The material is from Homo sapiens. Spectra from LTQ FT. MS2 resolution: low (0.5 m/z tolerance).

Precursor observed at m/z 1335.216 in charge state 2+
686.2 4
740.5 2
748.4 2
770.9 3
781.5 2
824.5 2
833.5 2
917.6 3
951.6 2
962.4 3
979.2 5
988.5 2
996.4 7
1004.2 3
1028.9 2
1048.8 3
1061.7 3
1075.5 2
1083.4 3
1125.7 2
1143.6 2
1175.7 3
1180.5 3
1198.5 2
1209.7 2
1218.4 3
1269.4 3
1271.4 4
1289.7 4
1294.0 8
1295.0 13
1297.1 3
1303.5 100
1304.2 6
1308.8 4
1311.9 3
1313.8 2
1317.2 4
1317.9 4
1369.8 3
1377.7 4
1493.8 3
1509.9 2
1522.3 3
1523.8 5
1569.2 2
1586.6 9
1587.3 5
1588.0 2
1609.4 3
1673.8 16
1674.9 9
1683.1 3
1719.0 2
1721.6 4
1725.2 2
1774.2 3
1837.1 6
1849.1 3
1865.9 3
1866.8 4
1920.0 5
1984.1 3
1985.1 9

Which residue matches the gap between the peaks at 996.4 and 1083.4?
A difference of 87.0 is observed; it matches serine (S), residue mass 87.0.

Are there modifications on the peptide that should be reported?
Yes. Modification(s): oxidation on M19.

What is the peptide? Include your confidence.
{"SKENNIFYSPISITSALGM[Oxidation]VLLGAK": "confident"}

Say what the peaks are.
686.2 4 b6
740.5 2 unassigned
748.4 2 unassigned
770.9 3 unassigned
781.5 2 unassigned
824.5 2 unassigned
833.5 2 b7
917.6 3 y9
951.6 2 unassigned
962.4 3 unassigned
979.2 5 unassigned
988.5 2 y10
996.4 7 b8
1004.2 3 unassigned
1028.9 2 unassigned
1048.8 3 unassigned
1061.7 3 unassigned
1075.5 2 y11
1083.4 3 b9
1125.7 2 unassigned
1143.6 2 unassigned
1175.7 3 unassigned
1180.5 3 b10
1198.5 2 unassigned
1209.7 2 unassigned
1218.4 3 unassigned
1269.4 3 unassigned
1271.4 4 unassigned
1289.7 4 y13
1294.0 8 unassigned
1295.0 13 unassigned
1297.1 3 unassigned
1303.5 100 unassigned
1304.2 6 unassigned
1308.8 4 unassigned
1311.9 3 unassigned
1313.8 2 unassigned
1317.2 4 unassigned
1317.9 4 unassigned
1369.8 3 unassigned
1377.7 4 unassigned
1493.8 3 b13
1509.9 2 unassigned
1522.3 3 unassigned
1523.8 5 unassigned
1569.2 2 unassigned
1586.6 9 y16
1587.3 5 unassigned
1588.0 2 unassigned
1609.4 3 unassigned
1673.8 16 y17
1674.9 9 y17 iso1
1683.1 3 unassigned
1719.0 2 unassigned
1721.6 4 unassigned
1725.2 2 unassigned
1774.2 3 unassigned
1837.1 6 y18
1849.1 3 b17-NH3
1865.9 3 b17
1866.8 4 unassigned
1920.0 5 unassigned
1984.1 3 y19
1985.1 9 unassigned

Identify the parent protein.
Serpin B3 (SERPINB3, P29508), residues 22 to 46 (other genes whose proteins hold it: 1).